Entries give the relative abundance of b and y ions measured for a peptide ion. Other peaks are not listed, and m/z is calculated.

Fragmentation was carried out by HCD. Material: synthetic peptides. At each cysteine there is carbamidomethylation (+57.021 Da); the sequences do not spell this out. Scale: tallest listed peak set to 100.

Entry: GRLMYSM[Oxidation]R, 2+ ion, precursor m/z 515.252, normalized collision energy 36
175.12=100 y1
214.13=39 b2
409.19=5 y3
458.25=29 b4
572.25=17 y4
621.32=45 b5
703.29=19 y5
708.35=59 b6
816.37=14 y6

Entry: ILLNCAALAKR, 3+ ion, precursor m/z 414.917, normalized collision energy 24
175.12=4 y1
227.18=17 b2
303.21=2 y2
374.25=4 y3
395.22=11 y7^2
452.25=28 y8^2
487.34=6 y4
508.79=100 y9^2
558.37=10 y5
565.33=46 y10^2
629.41=11 y6
789.44=12 y7
903.48=7 y8

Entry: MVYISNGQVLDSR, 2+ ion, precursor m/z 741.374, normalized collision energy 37
175.12=11 y1
231.12=73 b2
262.15=100 y2
377.18=10 y3
394.18=26 b3
490.26=10 y4
507.26=1 b4
589.33=10 y5
717.39=4 y6
774.41=20 y7
888.45=22 y8
975.49=94 y9
1088.57=30 y10
1251.63=30 y11
1350.70=1 y12

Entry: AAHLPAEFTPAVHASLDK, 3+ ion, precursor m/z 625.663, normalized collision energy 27
143.08=1 b2
147.11=12 y1
280.14=89 b3
335.68=10 y6^2
345.68=5 b7^2
375.22=3 y3
385.21=5 y7^2
393.22=74 b4
419.22=14 b8^2
420.73=2 y8^2
462.26=7 y4
469.26=96 y9^2
490.28=2 b5
518.27=4 b10^2
519.78=14 y10^2
533.29=13 y5
553.79=3 b11^2
561.31=5 b6
593.32=3 y11^2
603.32=2 b12^2
657.84=5 y12^2
670.35=25 y6
671.85=3 b13^2
690.36=30 b7
693.36=5 y13^2
707.37=2 b14^2
741.88=100 y14^2
769.42=12 y7
798.43=20 y15^2
837.43=26 b8
840.46=8 y8
864.94=6 b17^2
937.51=87 y9
1038.56=10 y10
1106.56=3 b11
1185.63=6 y11
1205.63=2 b12
1314.67=2 y12

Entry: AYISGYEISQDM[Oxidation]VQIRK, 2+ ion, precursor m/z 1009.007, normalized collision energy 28
147.11=3 y1
235.11=45 b2
303.21=28 y2
348.19=19 b3
416.30=17 y3
435.22=14 b4
492.25=11 b5
544.36=29 y4
617.33=3 y10^2
643.42=11 y5
655.31=20 b6
681.86=5 y11^2
763.39=16 y12^2
784.35=45 b7
790.46=40 y6
791.90=30 y13^2
835.41=79 y14^2
891.96=66 y15^2
897.44=28 b8
905.49=25 y7
973.49=9 y16^2
984.47=4 b9
1033.55=21 y8
1120.58=100 y9
1227.55=10 b11
1233.66=46 y10
1362.70=41 y11
1374.59=3 b12
1525.77=10 y12
1582.79=16 y13
1669.82=19 y14

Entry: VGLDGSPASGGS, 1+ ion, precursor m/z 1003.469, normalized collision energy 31
163.07=1 y2
307.12=10 y4
378.16=4 y5
385.21=3 b4
475.21=100 y6
529.26=4 b6
562.25=5 y7
619.27=2 y8
697.35=4 b8
784.38=3 b9
847.38=1 y10
898.43=1 b11

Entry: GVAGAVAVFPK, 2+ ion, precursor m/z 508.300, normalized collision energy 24
147.11=2 y1
157.10=60 b2
228.13=27 b3
244.17=20 y2
285.16=9 b4
330.71=2 y6^2
356.19=22 b5
366.23=4 y7^2
391.23=24 y3
394.74=2 y8^2
430.26=35 y9^2
455.26=12 b6
479.79=2 y10^2
490.30=13 y4
526.30=7 b7
561.34=45 y5
625.37=7 b8
660.41=46 y6
731.45=18 y7
772.44=4 b9
788.47=65 y8
859.50=100 y9

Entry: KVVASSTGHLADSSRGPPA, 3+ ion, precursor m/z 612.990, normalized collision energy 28
228.17=18 b2
327.24=12 b3
434.24=59 b9^2
490.78=35 b10^2
526.30=18 b11^2
554.28=6 y11^2
583.81=12 b12^2
584.32=12 y6
671.35=12 y7
676.83=6 y14^2
720.35=24 y15^2
755.87=41 y16^2
786.37=18 y8
805.40=100 y17^2
854.93=41 y18^2
857.41=35 y9
970.50=12 y10

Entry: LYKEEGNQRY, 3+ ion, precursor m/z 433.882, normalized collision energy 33
182.08=23 y1
277.15=2 b2
338.18=7 y2
466.24=23 y3
512.25=44 y8^2
534.29=3 b4
580.28=12 y4
593.78=18 y9^2
637.31=35 y5
720.36=2 b6
766.35=43 y6
895.39=100 y7
1023.49=3 y8

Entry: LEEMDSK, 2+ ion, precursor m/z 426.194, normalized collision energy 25
147.11=12 y1
234.14=38 y2
243.13=42 b2
349.17=10 y3
372.18=7 b3
480.21=17 y4
609.25=100 y5
618.24=2 b5
738.30=71 y6

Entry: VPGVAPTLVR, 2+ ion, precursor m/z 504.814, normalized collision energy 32
175.12=6 y1
197.13=8 b2
254.15=34 b3
293.19=4 y5^2
353.22=5 b4
424.26=3 b5
455.28=100 y9^2
488.32=2 y4
585.37=60 y5
656.41=46 y6
755.48=13 y7
812.50=55 y8
909.55=11 y9

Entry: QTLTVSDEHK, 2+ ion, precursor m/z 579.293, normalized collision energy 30
147.11=15 y1
230.11=25 b2
284.17=31 y2
343.20=7 b3
357.67=2 y6^2
408.20=11 y7^2
413.21=18 y3
444.25=5 b4
464.74=7 y8^2
506.24=11 b9^2
528.24=11 y4
615.27=100 y5
714.34=62 y6
815.39=71 y7
928.47=52 y8
1011.47=7 b9
1029.52=11 y9

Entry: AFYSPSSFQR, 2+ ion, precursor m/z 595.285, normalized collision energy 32
175.12=5 y1
219.11=40 b2
303.18=2 y2
361.19=40 y6^2
382.18=11 b3
404.70=5 y7^2
450.25=2 y3
469.21=4 b4
537.28=7 y4
624.31=13 y5
721.36=100 y6
808.39=63 y7
971.46=52 y8

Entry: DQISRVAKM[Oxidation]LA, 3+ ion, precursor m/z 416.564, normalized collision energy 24
203.14=1 y2
244.09=26 b2
300.66=1 b5^2
350.17=1 y3
357.18=2 b3
402.74=2 y7^2
446.26=42 y8^2
478.27=2 y4
502.80=100 y9^2
549.31=3 y5
566.83=2 y10^2
579.82=1 b10^2
648.37=1 y6